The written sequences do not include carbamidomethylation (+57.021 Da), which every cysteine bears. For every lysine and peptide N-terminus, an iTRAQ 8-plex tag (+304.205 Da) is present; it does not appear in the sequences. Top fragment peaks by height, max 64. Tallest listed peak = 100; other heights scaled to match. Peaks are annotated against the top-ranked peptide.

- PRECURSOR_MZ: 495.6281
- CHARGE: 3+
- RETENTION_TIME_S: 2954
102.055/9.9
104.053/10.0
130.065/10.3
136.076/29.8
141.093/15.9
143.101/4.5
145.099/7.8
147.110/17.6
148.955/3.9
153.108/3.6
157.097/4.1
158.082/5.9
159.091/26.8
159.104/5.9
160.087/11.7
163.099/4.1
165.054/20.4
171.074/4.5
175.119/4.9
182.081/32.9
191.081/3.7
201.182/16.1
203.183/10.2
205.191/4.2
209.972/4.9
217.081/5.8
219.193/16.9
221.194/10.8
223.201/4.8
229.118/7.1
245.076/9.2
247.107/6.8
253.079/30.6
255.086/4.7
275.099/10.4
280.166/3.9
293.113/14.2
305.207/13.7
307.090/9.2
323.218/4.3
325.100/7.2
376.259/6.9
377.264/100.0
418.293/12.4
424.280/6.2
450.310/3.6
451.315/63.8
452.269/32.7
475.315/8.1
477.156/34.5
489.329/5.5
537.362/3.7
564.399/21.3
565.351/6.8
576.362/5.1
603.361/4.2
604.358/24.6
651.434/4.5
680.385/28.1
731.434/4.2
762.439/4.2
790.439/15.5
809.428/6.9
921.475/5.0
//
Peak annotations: imm E = 102.055; imm M = 104.053; imm W = 159.091; b1 = 418.293; y1 = 451.315; b2 = 475.315; y2 = 564.399; a3 = 576.362; b3 = 604.358; a4 = 762.439; b4 = 790.439; b5 = 921.475
Suggested sequence: LGEWMIK
Match probability: 99%
Mods: only the fixed ones
Theoretical neutral mass: 1483.8682 Da
Intensity explained: 25%
Protein match: Phospholipid/glycerol acyltransferase domain-containing protein (C7M84_010038, A0A423T5G3)
Taxon: Penaeus vannamei

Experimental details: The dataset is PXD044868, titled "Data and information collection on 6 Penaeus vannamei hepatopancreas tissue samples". The origin of the sample is Penaeus vannamei. Conditions of this sample: material: hepatopancreas; treatment: white spot syndrome virus infection; time: 12 h post infection. Enzyme used for proteolysis: trypsin. Instrument = Q Exactive HF.